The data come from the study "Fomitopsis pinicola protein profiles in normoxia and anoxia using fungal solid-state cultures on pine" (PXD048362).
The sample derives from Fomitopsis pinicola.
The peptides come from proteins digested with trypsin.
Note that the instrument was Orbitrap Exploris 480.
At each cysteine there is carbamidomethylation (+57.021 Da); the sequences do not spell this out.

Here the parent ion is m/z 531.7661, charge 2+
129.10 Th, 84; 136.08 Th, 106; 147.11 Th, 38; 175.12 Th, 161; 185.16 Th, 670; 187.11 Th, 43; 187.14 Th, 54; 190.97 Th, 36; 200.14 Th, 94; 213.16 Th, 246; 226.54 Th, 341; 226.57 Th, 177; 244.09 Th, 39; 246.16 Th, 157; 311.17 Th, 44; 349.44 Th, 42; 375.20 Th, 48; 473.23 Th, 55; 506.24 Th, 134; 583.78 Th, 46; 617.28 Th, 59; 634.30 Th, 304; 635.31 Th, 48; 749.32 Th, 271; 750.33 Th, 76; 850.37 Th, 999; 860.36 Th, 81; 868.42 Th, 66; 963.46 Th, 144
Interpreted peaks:
ion	m/z
y1	175.12
y2	246.16
y3	375.20
y4	506.24
y5	634.30
y6	749.32
y7	850.37
y8	963.46
b2	213.16
y5-NH3	617.28
y8-H2O^2+	473.23
a2	185.16
internal DQ	244.09
Shortlist:
1) VLTDQMEAR [0.99]
Modifications: none
Chemical formula: C43H75N13O16S
Calculated monoisotopic mass: 1061.5175 Da
Bonds covered: 8 of 8
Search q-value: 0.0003
Precursor neutral mass: 1061.518 Da
Order not fixed by the main ion series: none